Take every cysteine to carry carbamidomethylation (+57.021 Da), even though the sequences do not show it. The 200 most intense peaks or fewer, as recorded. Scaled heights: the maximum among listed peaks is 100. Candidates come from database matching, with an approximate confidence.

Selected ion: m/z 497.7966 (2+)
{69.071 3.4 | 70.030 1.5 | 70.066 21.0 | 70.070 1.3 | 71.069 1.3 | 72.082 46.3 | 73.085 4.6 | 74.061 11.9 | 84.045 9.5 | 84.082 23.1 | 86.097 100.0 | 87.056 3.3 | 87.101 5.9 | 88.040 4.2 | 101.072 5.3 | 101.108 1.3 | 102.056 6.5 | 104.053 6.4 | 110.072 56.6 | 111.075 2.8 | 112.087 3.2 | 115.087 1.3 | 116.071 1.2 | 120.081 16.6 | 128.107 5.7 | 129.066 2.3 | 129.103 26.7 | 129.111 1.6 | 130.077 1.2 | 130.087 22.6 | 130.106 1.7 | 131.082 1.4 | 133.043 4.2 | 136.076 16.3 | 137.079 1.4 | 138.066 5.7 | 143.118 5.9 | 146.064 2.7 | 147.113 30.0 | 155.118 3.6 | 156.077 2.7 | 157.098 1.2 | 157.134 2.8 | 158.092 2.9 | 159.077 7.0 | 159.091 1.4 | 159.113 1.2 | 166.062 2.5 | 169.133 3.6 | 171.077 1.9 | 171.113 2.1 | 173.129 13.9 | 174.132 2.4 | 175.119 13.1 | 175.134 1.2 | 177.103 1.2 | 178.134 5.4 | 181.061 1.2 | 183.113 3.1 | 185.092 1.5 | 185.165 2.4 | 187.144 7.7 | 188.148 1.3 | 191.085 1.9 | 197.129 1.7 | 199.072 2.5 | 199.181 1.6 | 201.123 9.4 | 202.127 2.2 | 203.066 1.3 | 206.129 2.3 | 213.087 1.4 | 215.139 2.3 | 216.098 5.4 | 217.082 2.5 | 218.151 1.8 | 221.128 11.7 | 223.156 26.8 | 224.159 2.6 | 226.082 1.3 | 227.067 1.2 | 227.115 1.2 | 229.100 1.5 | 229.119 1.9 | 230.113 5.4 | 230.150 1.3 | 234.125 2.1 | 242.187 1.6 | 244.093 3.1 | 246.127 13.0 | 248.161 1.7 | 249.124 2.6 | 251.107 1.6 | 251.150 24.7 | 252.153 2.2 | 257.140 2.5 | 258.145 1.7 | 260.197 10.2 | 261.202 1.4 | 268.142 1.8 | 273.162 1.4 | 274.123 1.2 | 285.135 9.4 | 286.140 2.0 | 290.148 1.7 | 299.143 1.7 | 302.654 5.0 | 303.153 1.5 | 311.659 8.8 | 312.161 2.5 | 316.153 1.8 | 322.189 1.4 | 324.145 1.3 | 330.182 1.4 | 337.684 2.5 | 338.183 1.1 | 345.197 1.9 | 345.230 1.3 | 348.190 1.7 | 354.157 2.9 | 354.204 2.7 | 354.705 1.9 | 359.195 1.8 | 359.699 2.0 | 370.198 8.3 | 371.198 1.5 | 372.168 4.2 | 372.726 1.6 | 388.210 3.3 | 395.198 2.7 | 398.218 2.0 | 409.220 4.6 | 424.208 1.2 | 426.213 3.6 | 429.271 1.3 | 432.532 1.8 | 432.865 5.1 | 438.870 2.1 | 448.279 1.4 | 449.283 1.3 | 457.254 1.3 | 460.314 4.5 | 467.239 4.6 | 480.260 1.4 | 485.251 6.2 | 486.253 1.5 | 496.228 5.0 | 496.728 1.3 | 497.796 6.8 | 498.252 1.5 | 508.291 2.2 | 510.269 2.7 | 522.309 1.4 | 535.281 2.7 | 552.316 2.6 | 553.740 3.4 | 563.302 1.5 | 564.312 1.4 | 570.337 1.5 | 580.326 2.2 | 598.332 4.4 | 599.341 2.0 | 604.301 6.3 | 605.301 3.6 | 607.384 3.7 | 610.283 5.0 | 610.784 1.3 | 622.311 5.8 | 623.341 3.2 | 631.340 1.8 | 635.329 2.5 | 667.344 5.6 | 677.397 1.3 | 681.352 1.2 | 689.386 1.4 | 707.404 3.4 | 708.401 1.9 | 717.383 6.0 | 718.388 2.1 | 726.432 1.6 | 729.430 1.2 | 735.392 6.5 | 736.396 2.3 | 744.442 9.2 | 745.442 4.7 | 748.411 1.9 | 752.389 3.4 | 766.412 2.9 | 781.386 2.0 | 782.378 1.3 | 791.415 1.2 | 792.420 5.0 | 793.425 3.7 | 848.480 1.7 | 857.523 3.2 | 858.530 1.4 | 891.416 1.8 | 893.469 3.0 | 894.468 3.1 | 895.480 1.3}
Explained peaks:
84.082  imm K-NH3
86.097  imm L/I
87.101  imm L/I isotope
101.108  imm K
110.072  imm H
111.075  imm H isotope
120.081  imm F
129.103  y1-H2O
130.087  y1-NH3
147.113  y1
223.156  a2
224.159  a2 isotope
242.187  y2-H2O
251.150  b2
252.153  b2 isotope
257.140  internal HF-CO
260.197  y2
261.202  y2 isotope
268.142  b4^2+
285.135  internal HF
286.140  internal HF isotope
302.654  b5-H2O^2+
303.153  b5-H2O^2+ isotope
311.659  b5^2+
312.161  b5^2+ isotope
330.182  internal FSI-H2O
348.190  internal FSI
354.157  internal HFS-H2O
359.195  b6-H2O^2+
370.198  b3-H2O
371.198  b3-H2O isotope
372.168  internal HFS
372.726  y6^2+
388.210  b3
398.218  internal LHF
429.271  y7^2+
460.314  y4
485.251  internal LHFS
486.253  internal LHFS isotope
497.796  parent^2+
535.281  b4
604.301  b5-H2O
605.301  b5-H2O isotope
607.384  y5
622.311  b5
707.404  a6
708.401  a6 isotope
717.383  b6-H2O
718.388  b6-H2O isotope
726.432  y6-H2O
735.392  b6
736.396  b6 isotope
744.442  y6
745.442  y6 isotope
848.480  b7
857.523  y7
858.530  y7 isotope
What it could be:
1. HLHFSIIK (prob. 0.99)
Elemental formula: C48H75N13O10; Calculated mass: 993.5760 Da; Precursor mass error: +2.7 ppm; Matched intensity: 50%; Cleavages seen: 7 of 7; Precursor neutral mass: 993.579 Da; Order not fixed by the main ion series: none
Likely also present: VTDIDSLTK/2 at m/z 496.27, with b2 201.123, y2 248.161, b3 316.153, y4 448.279, y5 563.302, y7 791.415

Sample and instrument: The protease here was trypsin. Peptide fragmentation: HCD.